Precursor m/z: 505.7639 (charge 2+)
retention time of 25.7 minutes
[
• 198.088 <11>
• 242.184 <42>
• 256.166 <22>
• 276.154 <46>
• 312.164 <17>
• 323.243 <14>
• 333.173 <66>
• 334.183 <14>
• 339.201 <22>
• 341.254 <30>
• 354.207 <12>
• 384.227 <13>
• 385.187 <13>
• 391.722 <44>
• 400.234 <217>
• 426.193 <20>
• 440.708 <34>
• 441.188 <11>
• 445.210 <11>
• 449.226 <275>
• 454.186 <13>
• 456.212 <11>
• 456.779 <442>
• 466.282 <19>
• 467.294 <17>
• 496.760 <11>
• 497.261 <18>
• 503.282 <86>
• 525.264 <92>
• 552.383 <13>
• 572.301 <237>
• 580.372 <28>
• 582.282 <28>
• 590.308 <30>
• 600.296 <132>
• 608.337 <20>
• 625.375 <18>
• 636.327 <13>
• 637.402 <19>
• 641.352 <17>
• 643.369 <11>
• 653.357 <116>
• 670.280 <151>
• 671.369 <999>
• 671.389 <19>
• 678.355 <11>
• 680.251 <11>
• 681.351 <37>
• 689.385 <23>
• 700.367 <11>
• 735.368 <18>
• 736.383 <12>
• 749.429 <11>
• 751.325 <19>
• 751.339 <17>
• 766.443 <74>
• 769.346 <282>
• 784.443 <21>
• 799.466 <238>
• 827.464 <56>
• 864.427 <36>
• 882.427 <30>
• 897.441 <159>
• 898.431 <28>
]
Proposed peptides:
1) IKVS[Phospho]GLGEK: 0.99
Mods: phosphorylation on S4
Calculated mass: 1009.5209 Da
Precursor error: -7.6 ppm
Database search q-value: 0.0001
Protein: Filamin-A (FLNA, P21333)
Location: 974-982
Explained peaks:
[
• 198.088 <11> "unknown"
• 242.184 <42> "b2"
• 256.166 <22> "unknown"
• 276.154 <46> "y2"
• 312.164 <17> "unknown"
• 323.243 <14> "b3-H2O"
• 333.173 <66> "y3"
• 334.183 <14> "unknown"
• 339.201 <22> "unknown"
• 341.254 <30> "b3"
• 354.207 <12> "unknown"
• 384.227 <13> "unknown"
• 385.187 <13> "unknown"
• 391.722 <44> "unknown"
• 400.234 <217> "y8-H3PO4++"
• 426.193 <20> "unknown"
• 440.708 <34> "y8-NH3++"
• 441.188 <11> "unknown"
• 445.210 <11> "unknown"
• 449.226 <275> "y8++"
• 454.186 <13> "unknown"
• 456.212 <11> "unknown"
• 456.779 <442> "parent-H3PO4++"
• 466.282 <19> "unknown"
• 467.294 <17> "b5-H3PO4"
• 496.760 <11> "parent-H2O++"
• 497.261 <18> "parent-NH3++"
• 503.282 <86> "y5"
• 525.264 <92> "unknown"
• 552.383 <13> "unknown"
• 572.301 <237> "y6-H3PO4"
• 580.372 <28> "b6-H3PO4"
• 582.282 <28> "unknown"
• 590.308 <30> "unknown"
• 600.296 <132> "unknown"
• 608.337 <20> "unknown"
• 625.375 <18> "unknown"
• 636.327 <13> "unknown"
• 637.402 <19> "b7-H3PO4"
• 641.352 <17> "unknown"
• 643.369 <11> "unknown"
• 653.357 <116> "unknown"
• 670.280 <151> "y6"
• 671.369 <999> "y7-H3PO4"
• 671.389 <19> "unknown"
• 678.355 <11> "b6"
• 680.251 <11> "unknown"
• 681.351 <37> "unknown"
• 689.385 <23> "unknown"
• 700.367 <11> "unknown"
• 735.368 <18> "b7"
• 736.383 <12> "unknown"
• 749.429 <11> "unknown"
• 751.325 <19> "unknown"
• 751.339 <17> "y7-H2O"
• 766.443 <74> "b8-H3PO4"
• 769.346 <282> "y7"
• 784.443 <21> "unknown"
• 799.466 <238> "y8-H3PO4"
• 827.464 <56> "unknown"
• 864.427 <36> "b8"
• 882.427 <30> "unknown"
• 897.441 <159> "y8"
• 898.431 <28> "unknown"
]

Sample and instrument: Sample source (organism): Homo sapiens. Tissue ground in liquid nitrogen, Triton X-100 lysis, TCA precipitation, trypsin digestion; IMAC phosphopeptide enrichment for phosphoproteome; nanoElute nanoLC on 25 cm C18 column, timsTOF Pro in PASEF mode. The digesting enzyme was trypsin.